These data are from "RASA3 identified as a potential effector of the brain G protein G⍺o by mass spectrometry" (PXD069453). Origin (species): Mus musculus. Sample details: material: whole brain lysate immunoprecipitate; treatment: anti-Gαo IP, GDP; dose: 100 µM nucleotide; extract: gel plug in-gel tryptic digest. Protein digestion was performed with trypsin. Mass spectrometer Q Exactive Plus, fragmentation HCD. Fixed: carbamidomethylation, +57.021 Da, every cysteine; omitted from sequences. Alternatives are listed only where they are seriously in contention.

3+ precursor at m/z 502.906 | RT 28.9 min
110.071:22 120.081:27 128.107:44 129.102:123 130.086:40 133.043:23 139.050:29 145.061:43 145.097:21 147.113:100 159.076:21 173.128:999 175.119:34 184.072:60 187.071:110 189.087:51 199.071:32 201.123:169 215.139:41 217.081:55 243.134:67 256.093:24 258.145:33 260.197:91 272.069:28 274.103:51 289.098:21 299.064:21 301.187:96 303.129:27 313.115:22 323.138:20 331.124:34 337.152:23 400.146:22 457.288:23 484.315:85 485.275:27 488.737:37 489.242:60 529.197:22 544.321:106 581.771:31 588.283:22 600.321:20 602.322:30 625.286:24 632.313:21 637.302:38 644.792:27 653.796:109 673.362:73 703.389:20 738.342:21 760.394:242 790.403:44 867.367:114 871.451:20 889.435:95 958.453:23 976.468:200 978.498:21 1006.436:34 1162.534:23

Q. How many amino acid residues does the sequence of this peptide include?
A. 15 residues in total.

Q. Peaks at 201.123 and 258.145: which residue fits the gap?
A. A gap of 57.022 fits glycine (G), residue mass 57.021.

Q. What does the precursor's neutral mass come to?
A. The calculation (m/z − 1.00728) × 3 returns 1505.696 Da.

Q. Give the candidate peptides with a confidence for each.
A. SLGSGESESESRPGK
Confidence in the match: 0.99
Next best: nothing close

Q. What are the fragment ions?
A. 147.113 is y1, 301.187 is y3, 457.288 is y4, 544.321 is y5, 673.362 is y6, 760.394 is y7, 889.435 is y8, 976.468 is y9, 488.737 is y9++, 1162.534 is y11, 581.771 is y11++, 625.286 is y12++, 653.796 is y13++, 201.123 is b2, 258.145 is b3, 129.102 is y1-H2O, 130.086 is y1-NH3, 958.453 is y9-H2O, 644.792 is y13-H2O++, 173.128 is a2, 145.061 is int(GS), 159.076 is int(GE-CO), 187.071 is int(GE), 189.087 is int(ES-CO), 199.071 is int(ES-H2O), 217.081 is int(ES), 256.093 is int(SGE-H2O), 274.103 is int(SGE), 331.124 is int(GSGE)

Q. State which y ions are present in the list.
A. y1, y3, y4, y5, y6, y7, y8, y9, y11, y12 and y13.